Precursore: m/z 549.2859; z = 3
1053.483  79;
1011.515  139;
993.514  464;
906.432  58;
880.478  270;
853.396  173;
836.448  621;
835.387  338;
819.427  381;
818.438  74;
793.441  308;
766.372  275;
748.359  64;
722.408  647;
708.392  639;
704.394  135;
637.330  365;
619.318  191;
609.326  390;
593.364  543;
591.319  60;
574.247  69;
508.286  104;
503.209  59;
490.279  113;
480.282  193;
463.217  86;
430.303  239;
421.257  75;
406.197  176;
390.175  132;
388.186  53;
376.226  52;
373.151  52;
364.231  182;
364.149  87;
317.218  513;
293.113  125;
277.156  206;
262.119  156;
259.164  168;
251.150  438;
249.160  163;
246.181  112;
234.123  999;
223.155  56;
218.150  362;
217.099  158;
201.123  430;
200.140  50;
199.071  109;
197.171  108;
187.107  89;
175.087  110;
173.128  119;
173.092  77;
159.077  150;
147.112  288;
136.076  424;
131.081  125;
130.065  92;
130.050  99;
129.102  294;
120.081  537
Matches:
1. LHLGSEESAEYIVAK [99%]
Mods: none
Bonds covered: 13 of 14
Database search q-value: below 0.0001
From protein: PCI domain-containing protein (SMACR_03664, A0A8S9A1V5)
Protein positions: 441-455
Taxon: Sordaria macrospora
Precursor neutral mass: 1644.836 Da
Order not shown by the fragments: L1-H2
Ions assigned:
722.408  y6
593.364  y5
317.218  y3
251.150  b2
201.123  y2-NH3
136.076  imm. Y
637.330  b6
218.150  y2
835.387  b8-H2O
793.441  y7
129.102  y1-H2O
147.112  y1
766.372  b7
880.478  y8
430.303  y4
277.156  internal-YI
619.318  b6-H2O
364.231  b3
406.197  internal-EYI
853.396  b8
249.160  internal-YI-CO
159.077  internal-SA
704.394  y6-H2O
131.081  internal-SA-CO
293.113  internal-EY
490.279  b5-H2O
508.286  b5
364.149  internal-AEY
1053.483  b10
421.257  b4
748.359  b7-H2O
906.432  b9-H2O
223.155  a2
388.186  internal-EYI-H2O
376.226  internal-YIV
200.140  y2-H2O

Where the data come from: The sample is from Sordaria macrospora. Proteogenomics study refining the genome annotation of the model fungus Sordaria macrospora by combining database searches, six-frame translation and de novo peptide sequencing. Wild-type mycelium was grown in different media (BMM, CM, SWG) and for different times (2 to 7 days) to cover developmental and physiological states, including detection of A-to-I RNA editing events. Digestion protease: trypsin.